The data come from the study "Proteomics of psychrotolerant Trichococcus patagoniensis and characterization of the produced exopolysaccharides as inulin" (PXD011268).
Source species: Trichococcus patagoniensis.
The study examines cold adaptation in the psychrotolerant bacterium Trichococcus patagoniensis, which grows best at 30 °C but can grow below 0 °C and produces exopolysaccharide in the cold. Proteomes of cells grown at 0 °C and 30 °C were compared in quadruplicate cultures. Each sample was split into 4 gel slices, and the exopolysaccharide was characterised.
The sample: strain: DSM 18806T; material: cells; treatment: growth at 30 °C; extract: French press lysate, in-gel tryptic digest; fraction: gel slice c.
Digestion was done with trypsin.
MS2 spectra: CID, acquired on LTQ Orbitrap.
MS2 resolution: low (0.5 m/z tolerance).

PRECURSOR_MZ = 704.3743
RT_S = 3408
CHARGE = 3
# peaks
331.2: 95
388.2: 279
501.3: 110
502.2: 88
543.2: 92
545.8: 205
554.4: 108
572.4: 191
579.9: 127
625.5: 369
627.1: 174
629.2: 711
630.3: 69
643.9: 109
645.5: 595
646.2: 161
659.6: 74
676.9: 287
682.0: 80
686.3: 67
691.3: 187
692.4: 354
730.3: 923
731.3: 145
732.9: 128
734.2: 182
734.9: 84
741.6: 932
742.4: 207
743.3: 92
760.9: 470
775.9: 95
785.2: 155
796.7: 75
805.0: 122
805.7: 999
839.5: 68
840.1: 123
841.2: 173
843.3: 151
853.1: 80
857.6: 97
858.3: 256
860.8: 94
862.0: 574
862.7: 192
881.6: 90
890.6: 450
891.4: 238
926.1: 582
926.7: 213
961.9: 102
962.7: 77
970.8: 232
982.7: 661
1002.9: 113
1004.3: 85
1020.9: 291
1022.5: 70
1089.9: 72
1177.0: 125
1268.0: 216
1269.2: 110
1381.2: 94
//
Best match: VAASTLTDVYSC[+57.0215]ITGAIGALK (near certain, 99%)
Formula: C92H155N23O31S
Calculated mass: 2110.0980 Da
Error: +1.4 ppm
Intensity explained: 63%
Cleavages seen: 14 of 20
Source protein: Citrate synthase (C8U37_101224, A0A2T5IRC6)
Residues: 195-215
Precursor neutral mass: 2110.101 Da
Stretches of unproven order: V1-A2, A3-L6, Y10-C12
Marked peaks:
mz,ion
331.2,y3
388.2,y4
501.3,y5
572.4,y6
629.2,y7
730.3,y8
843.3,y9
627.1,y12^2
676.9,y13^2
734.2,y14^2
785.2,y15^2
970.8,y19^2
543.2,b6
858.3,b9
691.3,b13^2
741.6,b14^2
805.7,b16^2
862.0,b17^2
890.6,b18^2
926.1,b19^2
982.7,b20^2
775.9,y15-H2O^2
625.5,b12-H2O^2
732.9,b14-H2O^2
796.7,b16-H2O^2
545.8,y11^2 or b11-H2O^2
630.3,y7 iso1
731.3,y8 iso1